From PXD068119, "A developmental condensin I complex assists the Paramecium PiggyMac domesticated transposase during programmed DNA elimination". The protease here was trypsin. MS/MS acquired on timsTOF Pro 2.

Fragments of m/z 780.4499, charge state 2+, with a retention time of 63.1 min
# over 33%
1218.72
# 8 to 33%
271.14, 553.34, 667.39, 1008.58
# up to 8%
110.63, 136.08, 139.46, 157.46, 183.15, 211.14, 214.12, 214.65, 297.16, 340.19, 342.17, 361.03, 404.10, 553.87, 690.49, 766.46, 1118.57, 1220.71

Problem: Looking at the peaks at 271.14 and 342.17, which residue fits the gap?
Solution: Gap of 71.03 observed, consistent with residue mass 71.04 for alanine (A).

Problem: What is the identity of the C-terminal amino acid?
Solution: Residue: arginine (R).

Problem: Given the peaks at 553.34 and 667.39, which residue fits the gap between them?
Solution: Measured gap 114.05 versus residue mass 114.04: a match to asparagine (N).

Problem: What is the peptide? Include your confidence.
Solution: VNGAPIELVNPAPLR (prob. 99%)

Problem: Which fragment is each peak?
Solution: 553.34 -> y5; 667.39 -> y6; 766.46 -> y7; 1008.58 -> y9; 1218.72 -> y11; 214.12 -> b2; 271.14 -> b3; 342.17 -> b4; 183.15 -> internal PI-28; 211.14 -> internal PI; 340.19 -> internal PIE